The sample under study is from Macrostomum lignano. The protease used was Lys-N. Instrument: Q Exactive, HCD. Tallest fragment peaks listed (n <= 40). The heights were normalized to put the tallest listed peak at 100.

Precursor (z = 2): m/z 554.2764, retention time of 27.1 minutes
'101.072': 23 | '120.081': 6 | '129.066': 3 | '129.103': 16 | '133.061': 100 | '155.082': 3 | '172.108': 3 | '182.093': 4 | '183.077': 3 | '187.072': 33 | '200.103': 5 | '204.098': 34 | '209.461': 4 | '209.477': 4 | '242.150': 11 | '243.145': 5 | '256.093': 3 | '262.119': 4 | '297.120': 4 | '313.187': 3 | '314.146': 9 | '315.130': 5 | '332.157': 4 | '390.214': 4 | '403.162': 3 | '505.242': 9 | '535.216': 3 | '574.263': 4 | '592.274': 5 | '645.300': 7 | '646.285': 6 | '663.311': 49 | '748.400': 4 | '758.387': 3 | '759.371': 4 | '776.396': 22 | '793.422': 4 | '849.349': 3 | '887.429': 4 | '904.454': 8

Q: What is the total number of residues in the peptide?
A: The peptide is 10 residues long.

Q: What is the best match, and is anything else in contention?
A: KNFDSALQAN
Confidence: almost certain, 99%

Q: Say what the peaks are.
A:
101.072	immonium Q
120.081	immonium F
133.061	y1
172.108	internal QA-CO
187.072	y2-NH3
200.103	internal QA
204.098	y2
242.150	internal LQ
243.145	b2
262.119	internal NF
313.187	internal ALQ
314.146	y3-H2O
315.130	y3-NH3
332.157	y3
390.214	b3
505.242	b4
574.263	b5-H2O
592.274	b5
645.300	b6-H2O
646.285	b6-NH3
663.311	b6
748.400	a7
758.387	b7-H2O
759.371	b7-NH3
776.396	b7
887.429	b8-NH3
904.454	b8